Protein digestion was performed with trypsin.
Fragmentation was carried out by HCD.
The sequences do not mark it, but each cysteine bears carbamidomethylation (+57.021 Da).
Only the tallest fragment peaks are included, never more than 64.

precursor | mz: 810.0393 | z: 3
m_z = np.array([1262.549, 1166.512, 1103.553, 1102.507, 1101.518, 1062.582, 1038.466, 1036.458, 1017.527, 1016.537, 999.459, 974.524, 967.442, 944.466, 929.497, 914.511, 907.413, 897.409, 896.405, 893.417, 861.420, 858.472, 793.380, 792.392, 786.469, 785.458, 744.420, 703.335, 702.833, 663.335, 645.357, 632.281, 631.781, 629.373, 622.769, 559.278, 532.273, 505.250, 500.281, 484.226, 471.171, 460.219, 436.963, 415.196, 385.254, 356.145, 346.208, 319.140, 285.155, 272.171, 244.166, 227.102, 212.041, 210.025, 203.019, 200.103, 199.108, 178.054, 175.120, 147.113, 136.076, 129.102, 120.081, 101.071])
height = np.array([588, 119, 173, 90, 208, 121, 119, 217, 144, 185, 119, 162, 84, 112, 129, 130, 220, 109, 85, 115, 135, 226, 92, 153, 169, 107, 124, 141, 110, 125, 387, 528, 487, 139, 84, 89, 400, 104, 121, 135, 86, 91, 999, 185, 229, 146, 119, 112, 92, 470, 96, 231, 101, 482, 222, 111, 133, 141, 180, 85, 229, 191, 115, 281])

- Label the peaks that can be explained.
  Imm-Q = 101.071, a(2) = 129.102, Imm-Y = 136.076, y(1) = 175.120, y(2) = 272.171, b(3) = 285.155, int. PEQ(deam) = 356.145, y(3) = 385.254, int. PEQ(deam)D = 471.171, y(4) = 500.281, b(5) = 505.250, y(10)-H2O^2 = 622.769, y(10)^2 = 631.781, y(10)^2+i = 632.281, y(5) = 663.335, y(6) = 792.392, b(8) = 896.405, y(7) = 907.413, b(9) = 967.442, y(8) = 1036.458, y(10) = 1262.549

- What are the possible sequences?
  VGQGYVYEAAQPEQ(deam)DEYDIPR (99%)

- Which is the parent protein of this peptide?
  Breast cancer anti-estrogen resistance protein 1 (BCAR1, P56945), residues 218 to 238.

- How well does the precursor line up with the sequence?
  Theory gives m/z 810.0362; the error is then +3.9 ppm.

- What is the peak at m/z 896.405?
  m/z: 896.405 | Ion: b(8) | Description: the first 8 residues (VGQGYVYE), charge 1+